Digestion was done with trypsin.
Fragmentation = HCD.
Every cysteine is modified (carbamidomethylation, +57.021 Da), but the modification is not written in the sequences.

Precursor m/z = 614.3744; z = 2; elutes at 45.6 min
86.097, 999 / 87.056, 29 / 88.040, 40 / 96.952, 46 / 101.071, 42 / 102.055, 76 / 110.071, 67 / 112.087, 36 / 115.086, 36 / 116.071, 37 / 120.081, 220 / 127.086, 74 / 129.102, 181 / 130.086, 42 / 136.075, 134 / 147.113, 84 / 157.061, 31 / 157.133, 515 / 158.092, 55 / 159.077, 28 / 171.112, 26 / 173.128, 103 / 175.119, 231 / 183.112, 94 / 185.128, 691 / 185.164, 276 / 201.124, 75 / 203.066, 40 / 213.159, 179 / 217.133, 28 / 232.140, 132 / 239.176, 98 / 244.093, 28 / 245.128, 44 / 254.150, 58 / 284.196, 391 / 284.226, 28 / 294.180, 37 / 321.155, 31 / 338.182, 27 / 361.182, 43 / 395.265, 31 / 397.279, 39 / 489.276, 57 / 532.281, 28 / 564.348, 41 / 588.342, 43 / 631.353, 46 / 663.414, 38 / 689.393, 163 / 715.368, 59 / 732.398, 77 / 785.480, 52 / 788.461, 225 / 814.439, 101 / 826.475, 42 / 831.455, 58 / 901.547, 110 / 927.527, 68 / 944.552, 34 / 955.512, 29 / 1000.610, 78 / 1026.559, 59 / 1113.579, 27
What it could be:
* AIVIVTVK(+43.01)EGR	0.80
Fragment assignments:
Imm-L/I: 86.097
Imm-E: 102.055
Imm-R-NH3: 112.087
a2: 157.133
y1-NH3: 158.092
internal VT-CO: 173.128
y1: 175.119
internal VT-H2O: 183.112
b2: 185.128
internal IV-CO: 185.164
internal VT: 201.124
internal IV: 213.159
y2: 232.140
b3: 284.196
y3: 361.182
b4: 397.279
y4: 532.281
y5: 631.353
y6-NH3: 715.368
y6: 732.398
y7-NH3: 814.439
y8-NH3: 927.527
y8: 944.552